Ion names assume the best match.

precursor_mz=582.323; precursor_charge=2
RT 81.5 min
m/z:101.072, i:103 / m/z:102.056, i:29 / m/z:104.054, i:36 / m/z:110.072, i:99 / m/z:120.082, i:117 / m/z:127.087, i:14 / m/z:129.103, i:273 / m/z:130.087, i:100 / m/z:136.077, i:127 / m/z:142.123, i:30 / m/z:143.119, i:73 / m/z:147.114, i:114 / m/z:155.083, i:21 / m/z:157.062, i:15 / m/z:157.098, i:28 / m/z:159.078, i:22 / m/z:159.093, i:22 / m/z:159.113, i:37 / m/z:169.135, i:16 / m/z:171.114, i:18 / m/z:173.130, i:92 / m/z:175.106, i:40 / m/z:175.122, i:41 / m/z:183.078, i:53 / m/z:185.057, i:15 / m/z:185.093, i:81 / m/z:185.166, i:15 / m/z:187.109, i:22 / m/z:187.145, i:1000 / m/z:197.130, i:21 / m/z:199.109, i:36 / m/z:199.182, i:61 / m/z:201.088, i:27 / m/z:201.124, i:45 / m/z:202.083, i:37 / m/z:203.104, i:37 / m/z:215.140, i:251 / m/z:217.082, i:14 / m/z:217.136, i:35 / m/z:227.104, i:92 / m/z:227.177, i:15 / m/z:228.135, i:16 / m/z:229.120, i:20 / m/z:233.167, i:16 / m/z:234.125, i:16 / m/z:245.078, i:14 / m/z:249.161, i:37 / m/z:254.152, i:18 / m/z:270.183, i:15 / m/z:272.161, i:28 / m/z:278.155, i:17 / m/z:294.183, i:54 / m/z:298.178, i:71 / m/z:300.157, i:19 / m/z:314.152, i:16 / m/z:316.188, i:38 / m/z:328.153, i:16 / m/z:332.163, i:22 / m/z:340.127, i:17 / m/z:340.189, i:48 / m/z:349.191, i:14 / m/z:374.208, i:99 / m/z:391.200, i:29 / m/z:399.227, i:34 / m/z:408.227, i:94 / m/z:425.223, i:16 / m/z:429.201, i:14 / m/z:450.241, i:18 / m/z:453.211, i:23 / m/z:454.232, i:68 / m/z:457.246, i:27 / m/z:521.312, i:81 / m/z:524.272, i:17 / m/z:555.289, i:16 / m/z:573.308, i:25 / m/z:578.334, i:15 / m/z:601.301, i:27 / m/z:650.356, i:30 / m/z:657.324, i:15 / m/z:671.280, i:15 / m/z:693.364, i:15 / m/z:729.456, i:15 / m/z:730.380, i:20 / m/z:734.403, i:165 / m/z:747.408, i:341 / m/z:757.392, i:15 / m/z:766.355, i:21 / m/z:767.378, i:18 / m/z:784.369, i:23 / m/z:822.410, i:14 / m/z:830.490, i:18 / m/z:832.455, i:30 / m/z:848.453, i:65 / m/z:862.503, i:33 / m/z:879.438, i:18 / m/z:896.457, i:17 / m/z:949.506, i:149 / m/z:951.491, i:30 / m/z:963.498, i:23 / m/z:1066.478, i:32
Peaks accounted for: 147.114 y(1), 294.183 y(2), 408.227 y(3), 521.312 y(4), 650.356 y(5), 747.408 y(6), 374.208 y(6)++, 848.453 y(7), 949.506 y(8), 215.140 b(2), 316.188 b(3), 129.103 y(1)-H2O, 130.087 y(1)-NH3, 391.200 y(3)-NH3, 730.380 y(6)-NH3, 197.130 b(2)-H2O, 298.178 b(3)-H2O, 399.227 b(4)-H2O, 187.145 a(2), 171.114 TP-CO internal, 185.093 TT-H2O internal, 199.109 TP internal, 203.104 TT internal, 227.104 PE internal, 228.135 LN internal, 300.157 TTP internal, 328.153 TPE internal, 340.189 PEL internal, 429.201 TTPE internal, 454.232 PELN internal, 601.301 PELNF internal, 102.056 Imm-E, 120.082 Imm-F
Suggested sequence: TLTTPELNFK (very strong)
Mods: none | Chemical formula: C53H86N12O17 | Calculated mass: 1162.6234 Da | Protein match: Yim1p (YIM1, Q5AHE9) | Location: 2-11 | Neutral mass: 1162.631 Da | Stretches of unproven order: T1-L2

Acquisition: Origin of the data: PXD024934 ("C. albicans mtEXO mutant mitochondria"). The origin of the sample is Candida albicans. The sample: material: isolated mitochondria; extract: FASP trypsin digest. Digestion protease: trypsin. The instrument in this experiment was LTQ Orbitrap Elite; ions were fragmented by HCD.